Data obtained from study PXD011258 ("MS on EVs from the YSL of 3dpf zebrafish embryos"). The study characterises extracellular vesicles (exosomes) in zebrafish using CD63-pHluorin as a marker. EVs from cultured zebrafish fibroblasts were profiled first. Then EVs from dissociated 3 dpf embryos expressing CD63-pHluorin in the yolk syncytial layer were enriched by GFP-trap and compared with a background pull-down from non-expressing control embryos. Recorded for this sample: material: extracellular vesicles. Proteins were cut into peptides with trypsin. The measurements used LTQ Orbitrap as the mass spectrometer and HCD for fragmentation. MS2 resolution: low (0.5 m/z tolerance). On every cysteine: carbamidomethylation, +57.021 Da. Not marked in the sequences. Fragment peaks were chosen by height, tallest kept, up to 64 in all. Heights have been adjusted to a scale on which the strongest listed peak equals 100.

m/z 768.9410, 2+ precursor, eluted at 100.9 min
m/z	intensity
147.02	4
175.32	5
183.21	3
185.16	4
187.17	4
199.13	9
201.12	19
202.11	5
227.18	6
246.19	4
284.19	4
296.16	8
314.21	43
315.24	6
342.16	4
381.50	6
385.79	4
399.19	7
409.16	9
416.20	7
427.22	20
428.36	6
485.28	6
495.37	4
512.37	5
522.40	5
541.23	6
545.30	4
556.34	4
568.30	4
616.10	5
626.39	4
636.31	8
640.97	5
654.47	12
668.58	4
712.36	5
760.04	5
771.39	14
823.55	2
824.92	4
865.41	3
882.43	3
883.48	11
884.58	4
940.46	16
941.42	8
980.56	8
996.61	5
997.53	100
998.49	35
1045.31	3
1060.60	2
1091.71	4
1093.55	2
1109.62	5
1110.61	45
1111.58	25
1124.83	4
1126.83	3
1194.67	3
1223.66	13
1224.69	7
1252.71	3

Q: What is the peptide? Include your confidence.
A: EALLLGGLPQEGLAR (99%)

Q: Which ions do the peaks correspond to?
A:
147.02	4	n/a
175.32	5	n/a
183.21	3	n/a
185.16	4	n/a
187.17	4	n/a
199.13	9	n/a
201.12	19	b2
202.11	5	n/a
227.18	6	n/a
246.19	4	y2
284.19	4	n/a
296.16	8	b3-18
314.21	43	b3
315.24	6	n/a
342.16	4	y3-17
381.50	6	n/a
385.79	4	y7^2
399.19	7	n/a
409.16	9	b4-18
416.20	7	y4
427.22	20	b4
428.36	6	b4+i
485.28	6	n/a
495.37	4	n/a
512.37	5	a5
522.40	5	b5-18
541.23	6	n/a
545.30	4	y5
556.34	4	n/a
568.30	4	n/a
616.10	5	n/a
626.39	4	a7
636.31	8	b7-18
640.97	5	n/a
654.47	12	b7
668.58	4	n/a
712.36	5	n/a
760.04	5	p-18^2
771.39	14	n/a
823.55	2	n/a
824.92	4	n/a
865.41	3	y8-18
882.43	3	n/a
883.48	11	y8
884.58	4	y8+i
940.46	16	y9
941.42	8	y9+i
980.56	8	y10-17
996.61	5	n/a
997.53	100	y10
998.49	35	y10+i
1045.31	3	n/a
1060.60	2	n/a
1091.71	4	n/a
1093.55	2	n/a
1109.62	5	n/a
1110.61	45	y11
1111.58	25	y11+i
1124.83	4	n/a
1126.83	3	n/a
1194.67	3	n/a
1223.66	13	y12
1224.69	7	y12+i
1252.71	3	n/a

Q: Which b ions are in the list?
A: b2, b3, b4 and b7.

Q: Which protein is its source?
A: Vitellogenin 6 precursor (vtg6, A0A8M1NG90), residues 46 to 60 (shared; other genes: 5).

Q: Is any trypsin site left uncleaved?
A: It has none.